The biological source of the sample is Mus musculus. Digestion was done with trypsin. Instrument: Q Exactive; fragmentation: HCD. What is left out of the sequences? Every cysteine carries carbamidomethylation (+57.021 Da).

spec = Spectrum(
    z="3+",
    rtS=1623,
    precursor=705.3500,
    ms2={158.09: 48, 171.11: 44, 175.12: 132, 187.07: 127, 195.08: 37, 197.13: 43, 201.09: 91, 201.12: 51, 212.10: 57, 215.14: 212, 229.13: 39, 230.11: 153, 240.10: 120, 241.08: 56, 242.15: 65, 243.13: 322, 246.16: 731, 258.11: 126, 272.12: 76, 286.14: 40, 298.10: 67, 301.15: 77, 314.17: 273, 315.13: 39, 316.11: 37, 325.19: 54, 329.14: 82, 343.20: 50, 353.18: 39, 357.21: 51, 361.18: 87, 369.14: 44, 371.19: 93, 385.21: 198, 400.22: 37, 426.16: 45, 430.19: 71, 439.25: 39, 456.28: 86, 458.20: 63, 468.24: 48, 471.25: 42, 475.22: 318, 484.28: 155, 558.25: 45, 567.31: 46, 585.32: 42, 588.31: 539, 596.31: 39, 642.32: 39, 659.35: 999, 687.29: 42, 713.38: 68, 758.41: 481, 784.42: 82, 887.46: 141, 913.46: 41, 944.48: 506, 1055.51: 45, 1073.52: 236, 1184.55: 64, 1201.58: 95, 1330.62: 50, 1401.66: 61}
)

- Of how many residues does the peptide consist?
  20 residues.

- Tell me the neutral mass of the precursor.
  The m/z less the proton mass (1.00728), all multiplied by 3, is 2113.028 Da.

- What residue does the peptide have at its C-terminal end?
  Arginine, symbol R.

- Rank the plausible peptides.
  - LEAAVTQAEQQ(+0.98)GEVALNDAR [0.98]

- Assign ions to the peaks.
  158.09: y1-NH3, 171.11: int. AV, 175.12: y1, 187.07: int. Q(+0.98)G, 201.09: int. EA, 201.12: int. VT, 212.10: int. TQ-H2O, 215.14: a2, 229.13: y2-NH3, 230.11: int. TQ, 240.10: int. EQ-H2O, 242.15: int. AAV, 243.13: b2, 246.16: y2, 258.11: int. EQ, 272.12: int. EAA, 286.14: int. GEV, 298.10: int. Q(+0.98)GE-H2O, 301.15: int. TQA, 314.17: b3, 315.13: int. QQ(+0.98)G, 316.11: int. Q(+0.98)GE, 329.14: int. QAE, 343.20: int. AAVT, 357.21: a4, 361.18: y3, 371.19: int. EAAV, 385.21: b4, 400.22: int. AVTQ, 430.19: int. TQAE, 456.28: a5, 458.20: y4-NH3, 475.22: y4, 484.28: b5, 567.31: b6-H2O, 585.32: b6, 588.31: y5, 642.32: y6-NH3, 659.35: y6, 713.38: b7, 758.41: y7, 784.42: b8, 887.46: y8, 913.46: b9, 944.48: y9, 1055.51: y10-H2O, 1073.52: y10, 1184.55: y11-NH3, 1201.58: y11, 1330.62: y12, 1401.66: y13

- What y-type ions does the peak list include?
  y1, y2, y3, y4, y5, y6, y7, y8, y9, y10, y11, y12 and y13.

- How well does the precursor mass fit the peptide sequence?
  The deviation from the calculated m/z of 705.3502 is -0.3 ppm.

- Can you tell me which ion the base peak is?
  Ion y6 is the peak at m/z 659.35: the last 6 residues (ALNDAR), charge 1+.